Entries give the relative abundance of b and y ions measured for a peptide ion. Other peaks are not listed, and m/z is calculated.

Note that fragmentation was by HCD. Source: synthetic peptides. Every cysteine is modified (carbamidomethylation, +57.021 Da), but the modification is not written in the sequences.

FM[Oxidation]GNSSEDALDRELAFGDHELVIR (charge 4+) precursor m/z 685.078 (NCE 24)
175.119 -- 1 = y1
295.111 -- 24 = b2
352.133 -- 4 = b3
383.732 -- 6 = y6 2+
387.271 -- 1 = y3
466.175 -- 3 = b4
469.756 -- 3 = y8 2+
500.355 -- 4 = y4
518.951 -- 3 = y13 3+
543.291 -- 3 = y9 2+
578.809 -- 3 = y10 2+
618.667 -- 10 = y16 3+
629.398 -- 3 = y5
635.351 -- 1 = y11 2+
657.009 -- 4 = y17 3+
700.024 -- 4 = y18 3+
729.034 -- 12 = y19 3+
746.652 -- 1 = b20 3+
758.045 -- 14 = y20 3+
796.059 -- 8 = y21 3+
815.066 -- 100 = y22 3+
864.078 -- 6 = y23 3+

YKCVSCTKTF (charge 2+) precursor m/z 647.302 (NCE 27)
166.086 -- 15 = y1
267.134 -- 30 = y2
292.166 -- 44 = b2
452.196 -- 21 = b3
551.265 -- 19 = b4
564.762 -- 45 = b9 2+
565.770 -- 25 = y9 2+
638.297 -- 77 = b5
743.339 -- 33 = y6
842.408 -- 24 = y7
899.375 -- 18 = b7
1002.438 -- 100 = y8
1027.470 -- 20 = b8

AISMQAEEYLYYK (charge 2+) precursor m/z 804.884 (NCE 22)
147.113 -- 10 = y1
185.128 -- 39 = b2
272.160 -- 27 = b3
310.176 -- 30 = y2
403.201 -- 7 = b4
473.239 -- 31 = y3
531.260 -- 17 = b5
586.324 -- 15 = y4
602.297 -- 14 = b6
603.787 -- 21 = y9 2+
669.308 -- 22 = y10 2+
712.824 -- 44 = y11 2+
749.387 -- 16 = y5
769.366 -- 6 = y12 2+
860.382 -- 2 = b8
878.429 -- 24 = y6
1007.472 -- 44 = y7
1023.445 -- 11 = b9
1078.509 -- 100 = y8
1136.529 -- 11 = b10
1206.568 -- 65 = y9
1299.593 -- 8 = b11
1337.608 -- 21 = y10
1424.640 -- 80 = y11

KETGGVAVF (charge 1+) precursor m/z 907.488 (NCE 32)
166.086 -- 2 = y1
258.145 -- 13 = b2
265.155 -- 3 = y2
359.193 -- 15 = b3
416.214 -- 13 = b4
473.235 -- 15 = b5
572.304 -- 74 = b6
643.341 -- 87 = b7
742.409 -- 100 = b8

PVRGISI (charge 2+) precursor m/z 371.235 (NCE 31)
132.102 -- 88 = y1
197.128 -- 9 = b2
205.629 -- 20 = b4 2+
219.134 -- 70 = y2
262.171 -- 17 = b5 2+
305.687 -- 26 = b6 2+
353.230 -- 21 = b3
410.251 -- 64 = b4
523.335 -- 81 = b5
545.341 -- 51 = y5
610.367 -- 72 = b6
644.409 -- 100 = y6

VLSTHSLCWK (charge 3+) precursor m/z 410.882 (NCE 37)
147.113 -- 71 = y1
213.160 -- 13 = b2
333.192 -- 85 = y2
415.703 -- 72 = y6 2+
466.226 -- 11 = y7 2+
493.223 -- 67 = y3
509.742 -- 4 = y8 2+
606.307 -- 34 = y4
693.339 -- 100 = y5
830.398 -- 28 = y6
931.445 -- 8 = y7
1018.477 -- 3 = y8

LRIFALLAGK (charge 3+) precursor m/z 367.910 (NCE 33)
147.113 -- 37 = y1
204.134 -- 88 = y2
270.192 -- 32 = b2
275.171 -- 94 = y3
383.277 -- 19 = b3
388.255 -- 53 = y4
501.340 -- 12 = y5
530.345 -- 38 = b4
601.382 -- 100 = b5
714.466 -- 37 = b6

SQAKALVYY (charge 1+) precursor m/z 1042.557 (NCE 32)
216.098 -- 64 = b2
287.135 -- 54 = b3
345.145 -- 6 = y2
415.230 -- 26 = b4
486.267 -- 100 = b5
599.351 -- 81 = b6
698.420 -- 61 = b7
756.429 -- 8 = y6
827.466 -- 4 = y7
861.483 -- 16 = b8

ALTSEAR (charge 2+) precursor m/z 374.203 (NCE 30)
175.119 -- 13 = y1
185.128 -- 16 = b2
246.156 -- 28 = y2
282.143 -- 1 = y5 2+
375.199 -- 8 = y3
462.231 -- 28 = y4
563.278 -- 100 = y5
676.362 -- 4 = y6

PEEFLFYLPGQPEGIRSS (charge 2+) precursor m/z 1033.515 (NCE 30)
227.103 -- 27 = b2
349.183 -- 4 = y3
356.145 -- 52 = b3
503.214 -- 38 = b4
519.289 -- 10 = y5
616.298 -- 22 = b5
745.384 -- 23 = y7
763.366 -- 16 = b6
873.442 -- 2 = y8
926.429 -- 10 = b7
930.464 -- 5 = y9
1027.517 -- 100 = y10
1039.514 -- 4 = b8
1140.601 -- 24 = y11
1303.664 -- 24 = y12
1450.733 -- 19 = y13
1563.817 -- 5 = y14
1710.885 -- 2 = y15

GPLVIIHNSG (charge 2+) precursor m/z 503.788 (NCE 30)
155.081 -- 100 = b2
163.071 -- 3 = y2
268.166 -- 86 = b3
277.114 -- 11 = y3
367.234 -- 28 = b4
414.173 -- 75 = y4
475.277 -- 14 = y9 2+
480.318 -- 6 = b5
527.257 -- 42 = y5
640.341 -- 86 = y6
739.410 -- 67 = y7
844.504 -- 3 = b8
852.494 -- 28 = y8

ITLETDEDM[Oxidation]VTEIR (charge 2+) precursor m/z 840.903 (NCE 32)
175.119 -- 28 = y1
215.139 -- 95 = b2
288.203 -- 45 = y2
328.223 -- 7 = b3
417.246 -- 25 = y3
457.266 -- 13 = b4
518.293 -- 54 = y4
612.774 -- 7 = y10 2+
617.362 -- 23 = y5
673.340 -- 2 = b6
677.296 -- 2 = y11 2+
733.838 -- 5 = y12 2+
764.397 -- 24 = y6
784.361 -- 2 = y13 2+
879.424 -- 36 = y7
1008.467 -- 37 = y8
1123.494 -- 59 = y9
1224.541 -- 100 = y10
1353.584 -- 46 = y11
1466.668 -- 21 = y12
1567.716 -- 4 = y13

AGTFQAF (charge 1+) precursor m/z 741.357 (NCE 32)
166.086 -- 71 = y1
230.114 -- 100 = b3
377.182 -- 49 = b4
505.241 -- 38 = b5
576.278 -- 35 = b6

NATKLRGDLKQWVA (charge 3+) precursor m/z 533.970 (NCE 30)
186.087 -- 41 = b2
189.123 -- 33 = y2
375.203 -- 7 = y3
428.735 -- 15 = b8 2+
549.325 -- 22 = b10 2+
593.341 -- 22 = y10 2+
613.354 -- 56 = b11 2+
631.356 -- 7 = y5
657.388 -- 26 = y11 2+
706.394 -- 52 = b12 2+
707.912 -- 100 = y12 2+
743.430 -- 22 = y13 2+
744.440 -- 15 = y6
755.928 -- 7 = b13 2+